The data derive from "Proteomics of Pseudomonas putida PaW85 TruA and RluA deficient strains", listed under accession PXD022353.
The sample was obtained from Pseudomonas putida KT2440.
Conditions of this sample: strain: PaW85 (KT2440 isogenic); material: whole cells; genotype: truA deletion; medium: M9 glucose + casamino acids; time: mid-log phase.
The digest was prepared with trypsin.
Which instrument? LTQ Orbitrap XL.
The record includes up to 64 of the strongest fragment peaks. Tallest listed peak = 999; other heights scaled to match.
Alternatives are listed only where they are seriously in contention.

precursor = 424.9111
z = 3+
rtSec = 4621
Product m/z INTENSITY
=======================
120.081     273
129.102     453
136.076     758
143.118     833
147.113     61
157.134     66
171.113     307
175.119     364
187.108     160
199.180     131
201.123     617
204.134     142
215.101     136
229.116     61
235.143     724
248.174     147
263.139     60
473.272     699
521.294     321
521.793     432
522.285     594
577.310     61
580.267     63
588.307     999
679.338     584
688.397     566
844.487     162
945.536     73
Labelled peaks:
y1: 147.11
y2: 204.13
y7: 688.40
y9: 844.49
y10: 945.54
y10²⁺: 473.27
b2: 215.10
y1-H2O: 129.10
y11-NH3²⁺: 521.29
a2: 187.11
Top candidate: VDITGVGVKAEGK
Match confidence: 0.99
Close rivals: none found
PTMs: none
Elemental formula: C55H97N15O19
Calculated mass: 1271.7085 Da
Species: Pseudomonas putida
Residues the ladder does not order: V1-D2, G5-V6, G7-E11